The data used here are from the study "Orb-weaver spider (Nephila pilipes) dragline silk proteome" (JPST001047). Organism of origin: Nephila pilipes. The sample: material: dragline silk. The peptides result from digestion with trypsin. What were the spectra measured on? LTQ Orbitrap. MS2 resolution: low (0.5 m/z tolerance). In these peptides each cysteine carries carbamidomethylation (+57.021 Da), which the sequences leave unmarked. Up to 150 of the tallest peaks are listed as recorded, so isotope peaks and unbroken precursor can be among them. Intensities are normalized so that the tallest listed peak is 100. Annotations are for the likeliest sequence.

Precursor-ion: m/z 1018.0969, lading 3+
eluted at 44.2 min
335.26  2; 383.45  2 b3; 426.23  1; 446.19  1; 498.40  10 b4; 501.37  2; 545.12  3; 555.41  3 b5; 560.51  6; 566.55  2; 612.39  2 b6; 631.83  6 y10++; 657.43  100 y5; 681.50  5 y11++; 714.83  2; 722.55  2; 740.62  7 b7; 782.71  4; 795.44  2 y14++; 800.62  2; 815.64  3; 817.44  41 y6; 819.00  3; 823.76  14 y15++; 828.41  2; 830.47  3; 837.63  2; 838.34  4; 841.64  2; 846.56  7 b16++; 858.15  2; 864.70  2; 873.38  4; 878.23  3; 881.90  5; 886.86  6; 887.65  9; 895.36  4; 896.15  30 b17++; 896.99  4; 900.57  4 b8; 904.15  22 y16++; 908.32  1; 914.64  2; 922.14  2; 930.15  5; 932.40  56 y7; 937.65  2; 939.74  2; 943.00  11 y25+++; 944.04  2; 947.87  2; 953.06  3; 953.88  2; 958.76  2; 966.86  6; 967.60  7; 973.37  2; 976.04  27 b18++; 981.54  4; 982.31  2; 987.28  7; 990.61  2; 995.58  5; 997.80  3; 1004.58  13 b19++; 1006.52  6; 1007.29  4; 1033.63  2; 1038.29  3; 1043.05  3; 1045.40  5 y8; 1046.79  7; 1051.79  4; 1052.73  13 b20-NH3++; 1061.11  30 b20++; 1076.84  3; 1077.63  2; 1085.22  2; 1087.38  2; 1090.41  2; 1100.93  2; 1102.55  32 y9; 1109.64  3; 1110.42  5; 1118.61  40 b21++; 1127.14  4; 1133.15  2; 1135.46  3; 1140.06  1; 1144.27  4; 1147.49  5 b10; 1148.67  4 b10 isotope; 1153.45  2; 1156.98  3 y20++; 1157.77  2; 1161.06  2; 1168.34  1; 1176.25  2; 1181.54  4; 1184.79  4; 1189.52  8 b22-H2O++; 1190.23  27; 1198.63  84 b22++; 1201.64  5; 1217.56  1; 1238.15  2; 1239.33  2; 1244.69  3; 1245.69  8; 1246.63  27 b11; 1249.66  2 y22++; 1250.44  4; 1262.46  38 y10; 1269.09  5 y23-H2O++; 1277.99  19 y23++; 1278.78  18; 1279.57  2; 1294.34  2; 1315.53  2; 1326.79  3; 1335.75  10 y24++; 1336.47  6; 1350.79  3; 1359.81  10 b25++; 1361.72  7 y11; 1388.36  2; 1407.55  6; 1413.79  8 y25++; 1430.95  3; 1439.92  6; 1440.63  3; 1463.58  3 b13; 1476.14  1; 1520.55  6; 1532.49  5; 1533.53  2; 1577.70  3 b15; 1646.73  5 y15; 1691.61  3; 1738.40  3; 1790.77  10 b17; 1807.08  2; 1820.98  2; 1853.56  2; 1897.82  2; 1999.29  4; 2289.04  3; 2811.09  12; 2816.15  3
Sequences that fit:
- IIRN(deam)GGQCSCVCGGGNVCGIDCPPQCR, probability 0.90
- IIR(cit)NGGQCSCVCGGGNVCGIDCPPQCR, probability 0.05
Modified residues: deamidation on N4
Molecular formula: C117H194N42O42S6
Monoisotopic mass: 3051.2660 Da
Mass error: +0.9 ppm
Intensity explained: 66%
Bonds covered: 20 of 26
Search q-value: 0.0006
Residues the ladder does not order: S9-C10, P23-Q25, C26-R27